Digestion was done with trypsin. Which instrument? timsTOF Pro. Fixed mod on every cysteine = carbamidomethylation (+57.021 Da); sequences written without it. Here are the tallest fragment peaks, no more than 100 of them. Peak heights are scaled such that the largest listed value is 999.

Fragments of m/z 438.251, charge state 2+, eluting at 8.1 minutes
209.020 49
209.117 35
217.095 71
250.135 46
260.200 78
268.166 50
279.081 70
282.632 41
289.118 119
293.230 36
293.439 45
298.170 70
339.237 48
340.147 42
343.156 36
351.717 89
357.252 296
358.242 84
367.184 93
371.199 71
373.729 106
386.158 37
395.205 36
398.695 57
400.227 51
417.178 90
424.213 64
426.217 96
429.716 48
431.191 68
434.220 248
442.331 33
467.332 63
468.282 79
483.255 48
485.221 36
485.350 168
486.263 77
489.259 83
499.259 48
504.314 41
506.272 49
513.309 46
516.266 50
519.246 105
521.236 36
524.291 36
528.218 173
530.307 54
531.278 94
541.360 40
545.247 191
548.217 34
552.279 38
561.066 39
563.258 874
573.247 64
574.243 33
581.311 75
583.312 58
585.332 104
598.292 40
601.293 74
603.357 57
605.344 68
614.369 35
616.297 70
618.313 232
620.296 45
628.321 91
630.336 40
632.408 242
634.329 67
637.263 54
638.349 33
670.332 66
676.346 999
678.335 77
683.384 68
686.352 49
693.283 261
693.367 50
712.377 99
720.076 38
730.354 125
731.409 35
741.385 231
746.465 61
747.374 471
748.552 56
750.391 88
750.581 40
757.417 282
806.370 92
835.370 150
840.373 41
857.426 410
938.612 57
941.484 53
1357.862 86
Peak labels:
  260.200 y2 +LK
  357.252 y3 +P
  485.350 y4 +K
  632.408 y5 +F
  746.465 y6 +N
  373.729 y6++
  519.246 b4
  616.297 b5 +P
  339.237 y3-H2O
  467.332 y4-H2O
  598.292 b5-H2O
  712.377 b6-NH3
Leading candidate: ENFKPLK (very low, 30%); or ENFKPIK (very low, 30%); or something else (low, 40%)
Leucine and isoleucine cannot be told apart here.